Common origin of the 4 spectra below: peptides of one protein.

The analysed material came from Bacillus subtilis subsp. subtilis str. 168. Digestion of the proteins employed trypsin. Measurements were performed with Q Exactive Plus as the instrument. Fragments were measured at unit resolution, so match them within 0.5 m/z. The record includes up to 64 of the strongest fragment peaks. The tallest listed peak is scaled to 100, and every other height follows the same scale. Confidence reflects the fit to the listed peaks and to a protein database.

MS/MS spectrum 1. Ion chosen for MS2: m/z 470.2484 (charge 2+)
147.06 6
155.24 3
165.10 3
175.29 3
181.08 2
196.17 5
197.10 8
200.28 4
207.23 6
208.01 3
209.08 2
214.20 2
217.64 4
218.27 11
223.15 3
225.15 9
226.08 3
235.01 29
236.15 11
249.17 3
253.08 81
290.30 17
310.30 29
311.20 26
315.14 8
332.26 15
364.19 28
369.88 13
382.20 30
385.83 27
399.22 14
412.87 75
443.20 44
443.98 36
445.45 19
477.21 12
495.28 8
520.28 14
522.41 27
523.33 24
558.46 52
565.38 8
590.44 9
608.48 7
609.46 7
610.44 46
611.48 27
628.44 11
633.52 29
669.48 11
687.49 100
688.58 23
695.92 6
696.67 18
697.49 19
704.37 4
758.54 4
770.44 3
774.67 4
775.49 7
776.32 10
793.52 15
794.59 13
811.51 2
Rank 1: DHELINAK
Estimated confidence: 0.99
Runners-up: n/a
Fragment assignments:
147.06 6 y1+
155.24 3 none
165.10 3 none
175.29 3 none
181.08 2 none
196.17 5 none
197.10 8 none
200.28 4 y2-H2O+
207.23 6 none
208.01 3 none
209.08 2 none
214.20 2 none
217.64 4 none
218.27 11 y2+
223.15 3 none
225.15 9 a2+
226.08 3 none
235.01 29 none
236.15 11 none
249.17 3 none
253.08 81 b2+
290.30 17 none
310.30 29 none
311.20 26 none
315.14 8 none
332.26 15 y3+
364.19 28 b3-H2O+
369.88 13 none
382.20 30 b3+
385.83 27 none
399.22 14 none
412.87 75 y7++
443.20 44 none
443.98 36 none
445.45 19 y4+
477.21 12 b4-H2O+
495.28 8 b4+
520.28 14 none
522.41 27 none
523.33 24 none
558.46 52 y5+
565.38 8 none
590.44 9 b5-H2O+
608.48 7 b5+
609.46 7 none
610.44 46 none
611.48 27 none
628.44 11 none
633.52 29 none
669.48 11 y6-H2O+
687.49 100 y6+
688.58 23 y6+ M+1
695.92 6 none
696.67 18 none
697.49 19 none
704.37 4 b6-H2O+
758.54 4 none
770.44 3 none
774.67 4 none
775.49 7 b7-H2O+
776.32 10 none
793.52 15 b7+
794.59 13 none
811.51 2 none

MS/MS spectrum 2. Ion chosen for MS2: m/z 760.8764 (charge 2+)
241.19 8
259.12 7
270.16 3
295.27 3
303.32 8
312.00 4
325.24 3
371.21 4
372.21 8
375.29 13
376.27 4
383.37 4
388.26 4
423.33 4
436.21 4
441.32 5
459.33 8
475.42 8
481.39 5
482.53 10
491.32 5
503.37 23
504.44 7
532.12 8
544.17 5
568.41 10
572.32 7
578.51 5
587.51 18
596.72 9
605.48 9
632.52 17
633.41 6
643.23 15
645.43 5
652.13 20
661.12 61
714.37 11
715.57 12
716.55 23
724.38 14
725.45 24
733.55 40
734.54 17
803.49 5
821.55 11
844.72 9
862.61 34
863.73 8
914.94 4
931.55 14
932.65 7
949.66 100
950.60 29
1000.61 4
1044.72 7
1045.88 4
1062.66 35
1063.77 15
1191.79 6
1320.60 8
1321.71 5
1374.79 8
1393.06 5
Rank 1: AEEELSETESIRK
Estimated confidence: 0.99
Runners-up: n/a
Fragment assignments:
241.19 8 none
259.12 7 none
270.16 3 none
295.27 3 none
303.32 8 y2+
312.00 4 none
325.24 3 none
371.21 4 none
372.21 8 none
375.29 13 none
376.27 4 none
383.37 4 none
388.26 4 none
423.33 4 none
436.21 4 none
441.32 5 b4-H2O+
459.33 8 b4+
475.42 8 y8++
481.39 5 none
482.53 10 none
491.32 5 none
503.37 23 y4+
504.44 7 y4+ M+1
532.12 8 y9++
544.17 5 none
568.41 10 none
572.32 7 b5+
578.51 5 none
587.51 18 y10-H2O++
596.72 9 y10++
605.48 9 none
632.52 17 y5+
633.41 6 y5+ M+1
643.23 15 none
645.43 5 none
652.13 20 y11-H2O++
661.12 61 y11++
714.37 11 none
715.57 12 y6-H2O+
716.55 23 y6-NH3+ or y12-H2O++
724.38 14 none
725.45 24 y12++
733.55 40 y6+
734.54 17 y6+ M+1
803.49 5 none
821.55 11 none
844.72 9 none
862.61 34 y7+
863.73 8 y7+ M+1
914.94 4 none
931.55 14 y8-H2O+
932.65 7 none
949.66 100 y8+
950.60 29 y8+ M+1
1000.61 4 b9-H2O+
1044.72 7 y9-H2O+
1045.88 4 y9-H2O+ M+1
1062.66 35 y9+
1063.77 15 y9+ M+1
1191.79 6 y10+
1320.60 8 none
1321.71 5 none
1374.79 8 b12+
1393.06 5 none

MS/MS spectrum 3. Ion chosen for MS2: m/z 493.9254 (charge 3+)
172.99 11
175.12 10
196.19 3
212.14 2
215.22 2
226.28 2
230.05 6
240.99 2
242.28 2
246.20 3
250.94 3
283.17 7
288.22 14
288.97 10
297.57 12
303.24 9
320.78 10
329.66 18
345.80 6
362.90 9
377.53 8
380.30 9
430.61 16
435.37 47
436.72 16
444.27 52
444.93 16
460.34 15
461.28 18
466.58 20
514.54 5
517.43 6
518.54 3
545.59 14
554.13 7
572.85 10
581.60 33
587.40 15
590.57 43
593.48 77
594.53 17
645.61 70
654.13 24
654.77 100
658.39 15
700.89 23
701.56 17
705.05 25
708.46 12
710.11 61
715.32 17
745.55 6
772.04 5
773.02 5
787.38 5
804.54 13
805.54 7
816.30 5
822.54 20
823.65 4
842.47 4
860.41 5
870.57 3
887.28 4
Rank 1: ATKPIM[Oxidation]NDTGFIR
Estimated confidence: 0.99
Runners-up: n/a
Fragment assignments:
172.99 11 b2+
175.12 10 y1+
196.19 3 none
212.14 2 none
215.22 2 none
226.28 2 none
230.05 6 none
240.99 2 none
242.28 2 none
246.20 3 none
250.94 3 none
283.17 7 b3-H2O+
288.22 14 y2+
288.97 10 none
297.57 12 none
303.24 9 none
320.78 10 b6-H2O++
329.66 18 b6++
345.80 6 none
362.90 9 none
377.53 8 none
380.30 9 b4-H2O+
430.61 16 none
435.37 47 y3+
436.72 16 none
444.27 52 b8++
444.93 16 none
460.34 15 none
461.28 18 none
466.58 20 none
514.54 5 none
517.43 6 none
518.54 3 none
545.59 14 none
554.13 7 none
572.85 10 none
581.60 33 y10-H2O++
587.40 15 none
590.57 43 y10++
593.48 77 y5+
594.53 17 y5+ M+1
645.61 70 none
654.13 24 none
654.77 100 y11++
658.39 15 b6+
700.89 23 none
701.56 17 none
705.05 25 y12++
708.46 12 y6+
710.11 61 none
715.32 17 none
745.55 6 none
772.04 5 none
773.02 5 none
787.38 5 none
804.54 13 none
805.54 7 none
816.30 5 none
822.54 20 y7+
823.65 4 y7+ M+1
842.47 4 none
860.41 5 none
870.57 3 none
887.28 4 none

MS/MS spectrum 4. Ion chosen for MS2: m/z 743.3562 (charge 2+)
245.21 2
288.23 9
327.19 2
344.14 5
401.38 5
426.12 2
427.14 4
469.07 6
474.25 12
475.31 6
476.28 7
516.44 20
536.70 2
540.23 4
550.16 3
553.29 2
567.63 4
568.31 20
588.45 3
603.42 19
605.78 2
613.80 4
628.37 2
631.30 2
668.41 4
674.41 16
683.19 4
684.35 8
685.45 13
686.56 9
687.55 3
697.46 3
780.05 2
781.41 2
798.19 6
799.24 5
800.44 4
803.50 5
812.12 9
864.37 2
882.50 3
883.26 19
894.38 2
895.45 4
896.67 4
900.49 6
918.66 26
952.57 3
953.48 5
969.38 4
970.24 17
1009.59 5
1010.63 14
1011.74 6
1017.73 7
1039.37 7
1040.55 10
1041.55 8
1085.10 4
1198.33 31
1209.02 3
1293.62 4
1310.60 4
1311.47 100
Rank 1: [Gln->pyro-Glu]-QLDEVDEASDIIR
Estimated confidence: 0.99
Runners-up: n/a
Fragment assignments:
245.21 2 none
288.23 9 y2+
327.19 2 none
344.14 5 none
401.38 5 y3+
426.12 2 none
427.14 4 none
469.07 6 b4+
474.25 12 none
475.31 6 none
476.28 7 none
516.44 20 y4+
536.70 2 none
540.23 4 a5+
550.16 3 b5-H2O+
553.29 2 none
567.63 4 none
568.31 20 b5+
588.45 3 none
603.42 19 y5+
605.78 2 none
613.80 4 none
628.37 2 none
631.30 2 y11++
668.41 4 none
674.41 16 y6+
683.19 4 b6+
684.35 8 none
685.45 13 none
686.56 9 none
687.55 3 none
697.46 3 none
780.05 2 none
781.41 2 none
798.19 6 none
799.24 5 none
800.44 4 none
803.50 5 y7+
812.12 9 b7+
864.37 2 none
882.50 3 none
883.26 19 b8+
894.38 2 none
895.45 4 none
896.67 4 none
900.49 6 y8-H2O+
918.66 26 y8+
952.57 3 none
953.48 5 b9-NH3+
969.38 4 none
970.24 17 b9+
1009.59 5 none
1010.63 14 none
1011.74 6 none
1017.73 7 y9+
1039.37 7 none
1040.55 10 none
1041.55 8 none
1085.10 4 none
1198.33 31 b11+
1209.02 3 none
1293.62 4 b12-H2O+
1310.60 4 none
1311.47 100 b12+

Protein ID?
Putative endonuclease MutS2 (mutSB, P94545).

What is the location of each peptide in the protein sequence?
QLDEVDEASDIIR (46-58), ATKPIMNDTGFIR (291-303), AEEELSETESIRK (533-545), DHELINAK (606-613).

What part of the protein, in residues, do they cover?
Sequence coverage: 47/785 residues, 6%.